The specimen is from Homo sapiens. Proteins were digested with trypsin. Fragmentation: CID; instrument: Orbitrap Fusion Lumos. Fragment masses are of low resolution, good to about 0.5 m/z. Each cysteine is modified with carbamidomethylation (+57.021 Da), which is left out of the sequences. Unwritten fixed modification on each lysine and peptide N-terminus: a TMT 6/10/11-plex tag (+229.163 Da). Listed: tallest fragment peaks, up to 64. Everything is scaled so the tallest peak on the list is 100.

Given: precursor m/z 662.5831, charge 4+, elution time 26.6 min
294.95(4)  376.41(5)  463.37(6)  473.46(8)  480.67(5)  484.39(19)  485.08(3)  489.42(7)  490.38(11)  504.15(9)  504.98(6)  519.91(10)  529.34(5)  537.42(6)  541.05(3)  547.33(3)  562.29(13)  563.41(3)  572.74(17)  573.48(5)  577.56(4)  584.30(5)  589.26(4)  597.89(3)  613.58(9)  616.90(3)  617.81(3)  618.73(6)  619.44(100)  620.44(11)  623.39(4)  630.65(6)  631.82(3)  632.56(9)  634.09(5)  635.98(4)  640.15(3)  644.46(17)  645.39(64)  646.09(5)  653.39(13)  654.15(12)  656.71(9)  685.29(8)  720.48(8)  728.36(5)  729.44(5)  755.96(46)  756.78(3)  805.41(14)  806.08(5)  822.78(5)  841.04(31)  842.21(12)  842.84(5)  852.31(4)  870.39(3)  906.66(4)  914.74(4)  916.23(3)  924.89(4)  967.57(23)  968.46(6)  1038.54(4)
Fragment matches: 728.36 = y7+, 870.39 = y9+ +AA, 967.57 = y10+ +P, 484.39 = y10++, 1038.54 = y11+ +A, 519.91 = y11++, 656.71 = b11++, 720.48 = b13++ +GA, 755.96 = b14++ +A, 805.41 = b15++ +V, 841.04 = b16++ +A, 653.39 = y6-H2O+, 968.46 = y10+ 13C
Likeliest peptide: ERQPDGTPGGSGAAVAPAAGQGSHSR
Est. probability: 90%
Modified residues: only the fixed ones
Chemical formula: C105[13C]4H176N37[15N]O39
Calculated mass: 2646.3061 Da
Precursor error: -1.1 ppm
Intensity explained: 29%
Bonds covered: 7 of 25
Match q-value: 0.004
Protein match: Polypeptide N-acetylgalactosaminyltransferase 10 (GALNT10, Q86SR1)
Species: Homo sapiens
Precursor neutral mass: 2646.303 Da